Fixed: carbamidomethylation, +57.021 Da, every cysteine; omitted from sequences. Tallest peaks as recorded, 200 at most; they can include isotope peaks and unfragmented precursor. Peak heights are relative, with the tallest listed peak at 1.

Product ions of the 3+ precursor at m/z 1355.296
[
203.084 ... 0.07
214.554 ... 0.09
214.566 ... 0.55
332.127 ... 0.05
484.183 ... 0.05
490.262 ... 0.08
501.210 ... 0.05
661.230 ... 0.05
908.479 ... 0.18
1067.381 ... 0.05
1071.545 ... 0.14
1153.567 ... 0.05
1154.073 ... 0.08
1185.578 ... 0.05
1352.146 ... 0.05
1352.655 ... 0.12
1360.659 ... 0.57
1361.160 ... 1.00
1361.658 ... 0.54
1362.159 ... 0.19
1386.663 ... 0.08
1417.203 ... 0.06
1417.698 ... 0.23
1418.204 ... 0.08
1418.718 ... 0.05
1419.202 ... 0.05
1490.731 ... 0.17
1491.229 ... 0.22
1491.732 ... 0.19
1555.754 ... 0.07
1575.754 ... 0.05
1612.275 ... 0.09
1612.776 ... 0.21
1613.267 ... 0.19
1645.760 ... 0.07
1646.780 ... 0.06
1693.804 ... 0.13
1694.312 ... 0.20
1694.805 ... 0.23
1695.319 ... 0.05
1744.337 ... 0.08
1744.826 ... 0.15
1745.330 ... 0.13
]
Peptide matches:
- MAENMTYNEFLPTTDRLDYIASTSNNYAYALSVER | 90%
Molecular formula: C177H267N45O61S2
Share of listed intensity explained: 81%
Cleavages seen: 15 of 34
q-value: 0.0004
Measured neutral mass: 4062.866 Da
Order taken from the database: M1-A2, N4-M5, N8-E9, P12-D15, R16-I20, A21-T23, S24-N25, A28-L31, S32-R35
Ions assigned: 490.262 y4 | 908.479 y8 | 1071.545 y9 | 1185.578 y10 | 1386.663 y12 | 1645.760 y15 | 1153.567 y20^2+ | 1360.659 y24^2+ | 1417.203 y25^2+ | 1490.731 y26^2+ | 1612.275 y28^2+ | 1693.804 y29^2+ | 1744.337 y30^2+ | 203.084 b2 | 332.127 b3 | 1352.146 y24-NH3^2+ | 661.230 b6-NH3 | 1067.381 b9-NH3 | 1154.073 y20^2+ 13C | 1352.655 y24-NH3^2+ 13C | 1361.160 y24^2+ 13C | 1361.658 y24^2+ 13C2 | 1362.159 y24^2+ 13C3 | 1491.229 y26^2+ 13C | 1491.732 y26^2+ 13C2 | 1612.776 y28^2+ 13C | 1613.267 y28^2+ 13C2 | 1694.312 y29^2+ 13C | 1694.805 y29^2+ 13C2 | 1695.319 y29^2+ 13C3 | 1744.826 y30^2+ 13C | 1745.330 y30^2+ 13C2

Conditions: Metaproteogenomic study of filamentous chemosynthetic microbial biofilms at a shallow-water CO2/H2S gas vent, comparing a young biofilm (grown 4 days on glass slides) with an established filament community on rocks. One sample of each stage was analysed by label-free metaproteomics, with metagenomes used for protein identification. Recorded for this sample: organism: microbial mat metagenome (Epsilon- and Gammaproteobacteria); material: filamentous microbial biofilm; setting: shallow-water marine gas vent, about 3 m depth; extract: total protein, Laemmli buffer and urea, in-gel trypsin digest; method: label-free nanoLC-MS/MS, C18, Q Exactive HF, data-dependent acquisition. Peptides were generated by digestion with trypsin.